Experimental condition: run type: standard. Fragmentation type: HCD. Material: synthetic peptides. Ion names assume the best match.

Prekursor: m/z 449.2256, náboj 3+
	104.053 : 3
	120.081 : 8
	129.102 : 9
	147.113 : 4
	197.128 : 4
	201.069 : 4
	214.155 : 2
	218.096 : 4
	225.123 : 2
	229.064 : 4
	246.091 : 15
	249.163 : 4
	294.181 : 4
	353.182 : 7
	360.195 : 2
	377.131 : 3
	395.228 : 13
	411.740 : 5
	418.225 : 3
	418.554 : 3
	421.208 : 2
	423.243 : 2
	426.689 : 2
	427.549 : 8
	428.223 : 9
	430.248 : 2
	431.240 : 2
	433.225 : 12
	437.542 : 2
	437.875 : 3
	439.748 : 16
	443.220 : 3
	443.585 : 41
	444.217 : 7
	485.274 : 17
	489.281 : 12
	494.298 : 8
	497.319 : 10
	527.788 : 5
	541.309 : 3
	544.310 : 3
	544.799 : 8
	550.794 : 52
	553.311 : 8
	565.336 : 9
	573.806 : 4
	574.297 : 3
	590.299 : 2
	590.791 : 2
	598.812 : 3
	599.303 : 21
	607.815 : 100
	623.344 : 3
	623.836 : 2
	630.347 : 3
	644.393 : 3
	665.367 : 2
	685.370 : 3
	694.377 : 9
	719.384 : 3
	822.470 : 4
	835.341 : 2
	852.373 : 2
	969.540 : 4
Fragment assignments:
- 147.11: y1
- 294.18: y2
- 395.23: y3
- 494.30: y4
- 565.34: y5
- 694.38: y6
- 822.47: y7
- 411.74: y7²⁺
- 969.54: y8
- 485.27: y8²⁺
- 550.79: y9²⁺
- 607.82: y10²⁺
- 246.09: b2
- 377.13: b3
- 852.37: b7
- 426.69: b7²⁺
- 129.10: y1-H2O
- 598.81: y10-H2O²⁺
- 599.30: y10-NH3²⁺
- 229.06: b2-NH3
- 835.34: b7-NH3
- 218.10: a2
- 443.22: precursor-H2O³⁺
- 104.05: imm M
- 120.08: imm F
Best hit: MNMFKEAVTFK
Confidence: 0.99
PTMs: none | Formula: C61H96N14O16S2 | Theoretical neutral mass: 1344.6570 Da | Error: -1.5 ppm | Share of listed intensity explained: 59% | Observed mass: 1344.655 Da